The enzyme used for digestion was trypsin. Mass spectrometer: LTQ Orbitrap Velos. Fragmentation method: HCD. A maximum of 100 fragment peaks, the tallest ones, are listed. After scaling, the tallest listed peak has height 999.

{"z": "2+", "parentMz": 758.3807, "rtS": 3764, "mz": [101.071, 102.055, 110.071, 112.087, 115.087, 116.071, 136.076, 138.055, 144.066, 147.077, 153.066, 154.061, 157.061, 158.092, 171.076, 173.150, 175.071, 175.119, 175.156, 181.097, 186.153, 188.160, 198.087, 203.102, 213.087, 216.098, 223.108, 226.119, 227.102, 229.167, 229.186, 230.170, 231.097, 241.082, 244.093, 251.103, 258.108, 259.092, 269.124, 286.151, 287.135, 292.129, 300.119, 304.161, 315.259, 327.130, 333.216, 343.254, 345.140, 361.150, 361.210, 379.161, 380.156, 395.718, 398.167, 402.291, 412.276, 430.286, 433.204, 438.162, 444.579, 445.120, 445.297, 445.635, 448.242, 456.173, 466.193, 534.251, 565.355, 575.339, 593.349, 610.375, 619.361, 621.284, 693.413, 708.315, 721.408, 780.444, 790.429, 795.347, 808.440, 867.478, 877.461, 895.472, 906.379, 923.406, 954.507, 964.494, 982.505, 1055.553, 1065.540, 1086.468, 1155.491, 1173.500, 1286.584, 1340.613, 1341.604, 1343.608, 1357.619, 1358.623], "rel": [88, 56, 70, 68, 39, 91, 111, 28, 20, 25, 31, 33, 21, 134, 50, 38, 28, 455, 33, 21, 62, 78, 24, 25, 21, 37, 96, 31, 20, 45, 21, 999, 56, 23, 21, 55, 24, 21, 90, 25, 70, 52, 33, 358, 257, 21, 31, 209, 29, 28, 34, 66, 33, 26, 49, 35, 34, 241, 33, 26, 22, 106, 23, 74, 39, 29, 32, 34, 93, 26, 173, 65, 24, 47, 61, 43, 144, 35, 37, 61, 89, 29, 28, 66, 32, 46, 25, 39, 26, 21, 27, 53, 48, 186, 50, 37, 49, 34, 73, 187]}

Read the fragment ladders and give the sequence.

The precursor has m/z 758.3807 and charge 2+, which gives a neutral mass of 1514.747 Da.

Reading the y ions from the C-terminus, with water plus a proton (19.018) as the start:
y1 175.119: +156.101 = R
y2 304.161: +129.042 = E
y3 433.204: +129.043 = E
y4 534.251: +101.047 = T
y5 621.284: +87.033 = S
y6 708.315: +87.031 = S
y7 795.347: +87.032 = S
y8 923.406: +128.059 = Q
y9 1086.468: +163.062 = Y
y10 1173.500: +87.032 = S
Between the last y ion and the whole peptide (MH+): 342.25 = L/I with the terminal +229.16

b ladder (N-terminus first), start = proton (1.007):
b1 343.254: +342.247 = L/I with the terminal +229.16
b2 430.286: +87.032 = S
b3 593.349: +163.063 = Y
b4 721.408: +128.059 = Q
b5 808.440: +87.032 = S
b6 895.472: +87.032 = S
b7 982.505: +87.033 = S

Calculated mass 1514.742 Da; matched peptide (tmt)-ISYQSSSTEER. Telling L from I takes more than these masses.

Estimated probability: 99%
Explained peaks:
230.170: intact tag
175.119: y1+
304.161: y2+
315.259: a1+
430.286: b2+
343.254: b1+
1173.500: y10+
593.349: b3+
721.408: b4+
158.092: y1-NH3+
136.076: immonium Y
223.108: int(SY-CO)
565.355: a3+
808.440: b5+
101.071: immonium Q
287.135: y2-NH3+
112.087: immonium R-NH3
895.472: b6+
379.161: int(SYQ)
795.347: y7+
693.413: a4+
102.055: immonium E
231.097: int(TE)
251.103: int(SY)
1086.468: y9+
292.129: int(YQ)
1155.491: y10-H2O+
621.284: y5+
923.406: y8+
708.315: y6+
964.494: b7-H2O+
790.429: b5-H2O+
216.098: int(QS)
402.291: a2+
780.444: a5+
412.276: b2-H2O+
534.251: y4+
433.204: y3+
906.379: y8-NH3+
466.193: int(SYQS)
867.478: a6+
877.461: b6-H2O+
175.071: int(SS)
361.150: int(SYQ-H2O)
1065.540: b8-H2O+
575.339: b3-H2O+
982.505: b7+
147.077: int(SS-CO)
954.507: a7+
286.151: y2-H2O+
203.102: int(TE-CO)
198.087: int(QS-H2O)
241.082: int(EE-H2O)
213.087: int(TE-H2O)
259.092: int(EE)
157.061: int(SS-H2O)